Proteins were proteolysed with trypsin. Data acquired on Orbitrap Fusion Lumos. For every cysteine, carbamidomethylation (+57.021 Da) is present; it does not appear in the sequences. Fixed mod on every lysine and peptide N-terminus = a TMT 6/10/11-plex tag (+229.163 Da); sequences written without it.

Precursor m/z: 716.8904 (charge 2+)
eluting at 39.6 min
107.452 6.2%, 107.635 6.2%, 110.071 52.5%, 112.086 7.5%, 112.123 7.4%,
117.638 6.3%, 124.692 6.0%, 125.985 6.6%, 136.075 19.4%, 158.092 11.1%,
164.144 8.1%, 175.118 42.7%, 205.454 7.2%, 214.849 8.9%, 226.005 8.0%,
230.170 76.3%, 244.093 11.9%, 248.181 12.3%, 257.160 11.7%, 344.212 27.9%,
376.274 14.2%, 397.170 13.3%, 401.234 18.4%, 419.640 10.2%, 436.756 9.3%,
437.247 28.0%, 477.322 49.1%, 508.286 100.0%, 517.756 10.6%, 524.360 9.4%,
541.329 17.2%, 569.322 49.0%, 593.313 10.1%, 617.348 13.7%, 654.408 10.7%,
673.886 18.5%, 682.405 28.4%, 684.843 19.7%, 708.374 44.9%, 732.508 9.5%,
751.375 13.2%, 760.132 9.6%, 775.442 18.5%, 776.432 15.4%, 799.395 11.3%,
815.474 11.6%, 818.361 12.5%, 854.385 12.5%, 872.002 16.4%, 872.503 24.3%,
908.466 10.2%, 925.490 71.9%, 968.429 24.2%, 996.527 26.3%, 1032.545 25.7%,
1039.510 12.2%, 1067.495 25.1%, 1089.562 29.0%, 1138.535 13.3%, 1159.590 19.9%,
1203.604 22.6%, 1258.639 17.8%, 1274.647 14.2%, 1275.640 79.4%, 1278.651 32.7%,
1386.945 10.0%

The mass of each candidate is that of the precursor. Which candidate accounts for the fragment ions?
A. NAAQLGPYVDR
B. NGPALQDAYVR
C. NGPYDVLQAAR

Option B, NGPALQDAYVR. b and y ions with a match: 4 for A, 13 for B and 6 for C.

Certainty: very high
Annotation:
112.086 imm(R-NH3)
136.075 imm(Y)
158.092 y1-NH3
175.118 y1
230.170 whole tag
244.093 int. QD
257.160 y2-NH3
344.212 b1
401.234 b2
437.247 y3
508.286 y4
541.329 a4
569.322 b4
654.408 a5
682.405 b5
708.374 p-NH3++
751.375 y6
908.466 b7-NH3
925.490 b7
996.527 b8
1032.545 y9
1089.562 y10
1159.590 b9